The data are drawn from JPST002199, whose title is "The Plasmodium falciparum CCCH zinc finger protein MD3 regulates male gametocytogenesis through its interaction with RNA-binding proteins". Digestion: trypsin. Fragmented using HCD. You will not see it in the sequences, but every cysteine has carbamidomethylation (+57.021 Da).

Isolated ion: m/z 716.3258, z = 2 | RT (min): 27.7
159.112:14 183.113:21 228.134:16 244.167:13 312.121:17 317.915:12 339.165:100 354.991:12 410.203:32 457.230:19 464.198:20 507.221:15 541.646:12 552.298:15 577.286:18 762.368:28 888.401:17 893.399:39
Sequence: [-17.0265]-QVQAEMGQIDSDK
Confidence: secure
Modifications: cyclisation to pyroglutamate on the N-terminus | Matched intensity: 65% | Cleavages seen: 6 of 12 | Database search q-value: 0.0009 | Order taken from the database: Q1-Q3, G7-Q8, D10-K13
Explained peaks:
159.112 14 ?
183.113 21 a2
228.134 16 VQ internal
244.167 13 ?
312.121 17 ?
317.915 12 ?
339.165 100 b3
354.991 12 ?
410.203 32 b4
457.230 19 ?
464.198 20 y4
507.221 15 ?
541.646 12 ?
552.298 15 ?
577.286 18 y5
762.368 28 y7
888.401 17 ?
893.399 39 y8